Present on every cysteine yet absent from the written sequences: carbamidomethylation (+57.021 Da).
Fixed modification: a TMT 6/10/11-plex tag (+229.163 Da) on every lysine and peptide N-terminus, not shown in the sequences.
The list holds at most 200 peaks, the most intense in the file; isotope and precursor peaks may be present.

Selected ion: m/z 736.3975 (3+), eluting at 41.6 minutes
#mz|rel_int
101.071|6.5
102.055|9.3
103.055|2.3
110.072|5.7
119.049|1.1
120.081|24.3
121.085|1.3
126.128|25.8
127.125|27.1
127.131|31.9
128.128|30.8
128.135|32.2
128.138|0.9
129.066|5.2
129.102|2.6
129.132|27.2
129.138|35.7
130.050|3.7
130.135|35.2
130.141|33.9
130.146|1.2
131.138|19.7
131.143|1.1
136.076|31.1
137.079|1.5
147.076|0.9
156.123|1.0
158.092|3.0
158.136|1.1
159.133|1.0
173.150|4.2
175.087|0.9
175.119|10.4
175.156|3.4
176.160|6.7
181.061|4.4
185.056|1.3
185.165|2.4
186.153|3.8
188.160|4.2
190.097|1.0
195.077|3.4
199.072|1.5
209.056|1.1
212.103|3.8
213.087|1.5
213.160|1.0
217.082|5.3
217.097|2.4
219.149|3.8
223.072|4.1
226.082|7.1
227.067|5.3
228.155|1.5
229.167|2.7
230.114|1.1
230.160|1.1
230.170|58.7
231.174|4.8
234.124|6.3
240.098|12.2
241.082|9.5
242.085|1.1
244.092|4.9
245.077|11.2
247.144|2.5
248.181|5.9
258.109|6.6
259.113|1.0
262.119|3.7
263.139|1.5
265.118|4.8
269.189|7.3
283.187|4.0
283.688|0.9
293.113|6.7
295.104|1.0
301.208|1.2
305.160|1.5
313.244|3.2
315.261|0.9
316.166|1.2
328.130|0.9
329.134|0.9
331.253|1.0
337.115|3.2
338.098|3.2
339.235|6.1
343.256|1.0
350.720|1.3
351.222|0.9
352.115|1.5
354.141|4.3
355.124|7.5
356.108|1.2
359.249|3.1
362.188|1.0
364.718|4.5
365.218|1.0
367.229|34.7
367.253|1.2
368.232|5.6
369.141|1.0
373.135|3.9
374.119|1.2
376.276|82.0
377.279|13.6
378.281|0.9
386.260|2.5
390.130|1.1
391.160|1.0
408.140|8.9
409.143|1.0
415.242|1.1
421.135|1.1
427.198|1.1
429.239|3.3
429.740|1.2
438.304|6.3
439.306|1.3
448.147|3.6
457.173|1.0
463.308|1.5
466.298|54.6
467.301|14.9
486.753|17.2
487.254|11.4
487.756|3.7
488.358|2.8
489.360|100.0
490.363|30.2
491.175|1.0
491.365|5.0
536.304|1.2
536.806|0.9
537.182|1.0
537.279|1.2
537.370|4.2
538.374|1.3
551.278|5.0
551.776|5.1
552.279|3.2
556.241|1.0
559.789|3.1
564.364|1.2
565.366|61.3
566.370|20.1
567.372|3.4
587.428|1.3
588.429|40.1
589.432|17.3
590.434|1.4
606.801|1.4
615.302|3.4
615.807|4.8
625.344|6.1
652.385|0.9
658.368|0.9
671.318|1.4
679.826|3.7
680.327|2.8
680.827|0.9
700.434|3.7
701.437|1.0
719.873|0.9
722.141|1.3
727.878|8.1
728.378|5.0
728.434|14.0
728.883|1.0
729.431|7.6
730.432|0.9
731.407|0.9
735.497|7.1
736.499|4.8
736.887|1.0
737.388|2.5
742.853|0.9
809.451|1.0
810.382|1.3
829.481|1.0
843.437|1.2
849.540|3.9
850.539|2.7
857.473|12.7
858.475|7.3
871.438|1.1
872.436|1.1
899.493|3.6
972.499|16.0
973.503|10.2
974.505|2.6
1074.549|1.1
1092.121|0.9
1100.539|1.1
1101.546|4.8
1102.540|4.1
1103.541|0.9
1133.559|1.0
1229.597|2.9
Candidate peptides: {"HVVYEDEQENFVLK": "99%"}
PTMs: only the fixed ones
Molecular formula: C95[13C]8H157N21[15N]2O30
Bonds covered: 12 of 13
From protein: Obscurin (Obscn, A2AAJ9)
Position in protein: 282-295
Organism: Mus musculus
Precursor neutral mass: 2206.171 Da
Order not shown by the fragments: N10-F11
Annotation: y2 (489.36); y1 (376.28); b3 (565.37); whole tag (230.17); b2 (466.30); y3 (588.43); reporter ion (129.14); reporter ion (130.14); b1 (367.23); reporter ion (130.14); reporter ion (128.14); reporter ion (127.13); immonium Y (136.08); reporter ion (128.13); y2 13C (490.36); reporter ion (129.13); reporter ion (127.13); reporter ion (126.13); immonium F (120.08); b3 13C (566.37); reporter ion (131.14); y3 13C (589.43); b6^2+ (486.75); b6 (972.50); b2 13C (467.30); b4 (728.43); y1 13C (377.28); b5 (857.47); int(EQ-H2O) (240.10); b6^2+ 13C (487.25); int(ED) (245.08); b6 13C (973.50); immonium E (102.06); int(YED) (408.14); b4 13C (729.43); int(DEQ-H2O) (355.12); b5 13C (858.48); int(EN-H2O) (226.08); int(YE) (293.11); int(EQ) (258.11); immonium Q (101.07); a2 (438.30); int(NF-CO) (234.12); a1 (339.24); immonium H (110.07); b1 13C (368.23); int(ED-CO) (217.08); int(ED-H2O) (227.07); b7^2+ 13C (551.78); y2 13C2 (491.37); b7^2+ (551.28); int(EN) (244.09); b7 (1101.55); int(YE-CO) (265.12); whole tag 13C (231.17); b8^2+ 13C (615.81); b4^2+ (364.72); a3 (537.37); b7 13C (1102.54); b3^2+ (283.19); y5 (849.54); int(DEQ) (373.14); int(FV-CO) (219.15); a4 (700.43); int(NF) (262.12); b6^2+ 13C2 (487.76); b9^2+ (679.83); b8^2+ (615.30); b3 13C2 (567.37); b5^2+ (429.24); b7^2+ 13C2 (552.28); y1-NH3 (359.25); b8 (1229.60); b9^2+ 13C (680.33); y5 13C (850.54); b6 13C2 (974.51); int(FV) (247.14); int(VL-CO) (185.17); int(VY) (263.14); immonium Y 13C (137.08); y3 13C2 (590.43); b9-NH3^2+ (671.32); b11^2+ (810.38); a2 13C (439.31); immonium F 13C (121.09); a3 13C (538.37); b5^2+ 13C (429.74); reporter ion (130.15); int(EDE) (374.12); int(EDE-H2O) (356.11); int(EQ-CO) (230.11); int(YED-H2O) (390.13); reporter ion (131.14); int(YEDE) (537.18); int(VL) (213.16); int(ENF) (391.16); a5 (829.48); b4^2+ 13C (365.22); int(EQ) 13C (259.11); a4 13C (701.44); int(YED) 13C (409.14); b4 13C2 (730.43); b7 13C2 (1103.54); y1 13C2 (378.28); b9^2+ 13C2 (680.83); reporter ion (128.14); b3^2+ 13C (283.69)

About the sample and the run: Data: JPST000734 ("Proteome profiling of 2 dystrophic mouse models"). Sample species: Mus musculus. Recorded for this sample: strain: C57BL/6 background; material: tibialis anterior muscle; health: mixed: healthy and Duchenne muscular dystrophy models; time: 80 weeks of age; multiplexed genotypes: wild type, mdx, mdx52 (3 mice each); fraction: IEF fraction 49. Protein digestion was performed with trypsin. Which instrument and fragmentation? Q Exactive and HCD.